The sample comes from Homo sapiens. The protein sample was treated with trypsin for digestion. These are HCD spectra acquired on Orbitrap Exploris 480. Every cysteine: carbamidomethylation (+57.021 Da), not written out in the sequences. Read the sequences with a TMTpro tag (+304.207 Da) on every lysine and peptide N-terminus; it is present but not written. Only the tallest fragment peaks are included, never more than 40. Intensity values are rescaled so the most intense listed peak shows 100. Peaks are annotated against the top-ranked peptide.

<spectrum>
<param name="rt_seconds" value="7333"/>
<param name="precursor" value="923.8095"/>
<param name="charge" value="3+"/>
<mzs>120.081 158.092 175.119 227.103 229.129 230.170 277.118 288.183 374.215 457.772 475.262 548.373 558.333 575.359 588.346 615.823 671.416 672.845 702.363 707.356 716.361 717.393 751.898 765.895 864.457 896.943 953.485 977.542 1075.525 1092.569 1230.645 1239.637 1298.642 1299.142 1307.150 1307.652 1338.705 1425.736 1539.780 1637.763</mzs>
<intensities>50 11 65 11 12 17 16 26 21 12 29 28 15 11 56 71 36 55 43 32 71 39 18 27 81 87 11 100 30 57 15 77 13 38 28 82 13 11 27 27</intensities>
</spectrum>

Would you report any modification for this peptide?
No.

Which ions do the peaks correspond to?
y1 +R (175.119), y4 +GAA (374.215), y5 +T (475.262), y6 +L (588.346), y7 +E (717.393), y8 +F (864.457), y9 +I (977.542), y10 +D (1092.569), y11 +F (1239.637), y12 +V (1338.705), y13 +S (1425.736), y14 +N (1539.780), b2 +NR (575.359), b2++ (288.183), b5++ +IPE (457.772), b9 (1230.645), b9++ (615.823), b10++ +N (672.845), b11++ +S (716.361), b12++ +V (765.895), b14++ +FD (896.943), b15++ +I (953.485), y1-NH3 (158.092), y2-NH3 (229.129), b2-NH3 (558.333), b3-NH3 (671.416), b11-H2O++ (707.356), internal PE (227.103), internal FE (277.118), imm F (120.081)

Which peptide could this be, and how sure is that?
NRIPESGGDNSVFDIFELTGAAR (99%)

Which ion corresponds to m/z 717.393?
m/z 717.393 corresponds to y7, i.e. the last 7 residues (ELTGAAR), charge 1+.

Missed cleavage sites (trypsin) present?
1 altogether: after R2.